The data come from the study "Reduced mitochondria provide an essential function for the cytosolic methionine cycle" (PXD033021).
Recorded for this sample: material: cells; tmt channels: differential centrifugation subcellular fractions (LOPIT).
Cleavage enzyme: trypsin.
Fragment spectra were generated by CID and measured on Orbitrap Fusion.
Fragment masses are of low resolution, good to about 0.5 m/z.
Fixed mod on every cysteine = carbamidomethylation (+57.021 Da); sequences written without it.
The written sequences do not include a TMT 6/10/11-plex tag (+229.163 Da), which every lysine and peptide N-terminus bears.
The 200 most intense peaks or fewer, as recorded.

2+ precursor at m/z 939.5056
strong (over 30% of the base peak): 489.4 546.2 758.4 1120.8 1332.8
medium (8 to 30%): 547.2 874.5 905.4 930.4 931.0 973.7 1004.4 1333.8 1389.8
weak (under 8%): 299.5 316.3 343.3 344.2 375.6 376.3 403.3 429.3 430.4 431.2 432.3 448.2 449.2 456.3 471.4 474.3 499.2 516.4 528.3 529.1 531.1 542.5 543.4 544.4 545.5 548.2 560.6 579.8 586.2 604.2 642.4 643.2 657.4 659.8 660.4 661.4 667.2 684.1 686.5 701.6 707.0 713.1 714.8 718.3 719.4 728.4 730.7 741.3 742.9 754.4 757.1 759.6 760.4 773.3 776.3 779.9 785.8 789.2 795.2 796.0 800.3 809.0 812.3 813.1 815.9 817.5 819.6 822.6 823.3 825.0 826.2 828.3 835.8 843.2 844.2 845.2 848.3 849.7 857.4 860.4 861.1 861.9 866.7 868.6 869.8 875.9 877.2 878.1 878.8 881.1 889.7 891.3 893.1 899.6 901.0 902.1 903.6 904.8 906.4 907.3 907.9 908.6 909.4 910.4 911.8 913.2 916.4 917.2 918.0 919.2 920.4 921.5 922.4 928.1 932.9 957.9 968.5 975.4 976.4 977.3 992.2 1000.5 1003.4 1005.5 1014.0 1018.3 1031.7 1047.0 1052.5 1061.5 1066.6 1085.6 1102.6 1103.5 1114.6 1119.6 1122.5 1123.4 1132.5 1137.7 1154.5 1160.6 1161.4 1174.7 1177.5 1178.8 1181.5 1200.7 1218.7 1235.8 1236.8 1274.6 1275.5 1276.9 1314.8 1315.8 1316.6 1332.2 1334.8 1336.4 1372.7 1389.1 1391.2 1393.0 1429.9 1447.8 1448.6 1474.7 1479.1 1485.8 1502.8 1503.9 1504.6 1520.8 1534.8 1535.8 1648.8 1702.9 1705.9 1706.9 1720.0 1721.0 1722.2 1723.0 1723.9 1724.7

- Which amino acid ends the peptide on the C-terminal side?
  Lysine, i.e. K.

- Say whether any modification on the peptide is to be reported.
  No, nothing to report.

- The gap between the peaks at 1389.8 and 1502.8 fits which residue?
  A gap of 113.0 fits leucine or isoleucine (L/I), residue mass 113.1.

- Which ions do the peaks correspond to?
  376.3 is y1 +K, 489.4 is y2 +L, 718.3 is y4 +ND, 817.5 is y5 +V, 874.5 is y6 +G, 973.7 is y7 +V, 1120.8 is y8 +F, 1235.8 is y9 +D, 1332.8 is y10 +P, 1447.8 is y11 +D, 1534.8 is y12 +S, 344.2 is b1 +N, 431.2 is b2 +S, 546.2 is b3 +D, 758.4 is b5 +PD, 905.4 is b6 +F, 1004.4 is b7 +V, 1061.5 is b8 +G, 1160.6 is b9 +V, 1274.6 is b10 +N, 1389.8 is b11 +D, 1502.8 is b12 +L, 1314.8 is y10-H2O, 528.3 is b3-H2O, 529.1 is b3-NH3, 1372.7 is b11-NH3, 403.3 is a2, 976.4 is a7, 930.4 is parent-H2O²⁺, 432.3 is b2 iso1, 547.2 is b3 iso1, 719.4 is y4 iso1, 906.4 is b6 iso1, 1005.5 is b7 iso1, 1236.8 is y9 iso1, 1275.5 is b10 iso1, 1315.8 is y10-H2O iso1, 1333.8 is y10 iso1, 1448.6 is y11 iso1, 1503.9 is b12 iso1, 1535.8 is y12 iso1

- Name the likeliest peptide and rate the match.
  NSDPDFVGVNDLK 0.99

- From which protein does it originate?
  CBM20 domain-containing protein (PAPYR_3249, A0ABQ8URA9), residues 201 to 213.

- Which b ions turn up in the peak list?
  b1, b2, b3, b5, b6, b7, b8, b9, b10, b11 and b12.

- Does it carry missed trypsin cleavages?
  Missed cleavages: none.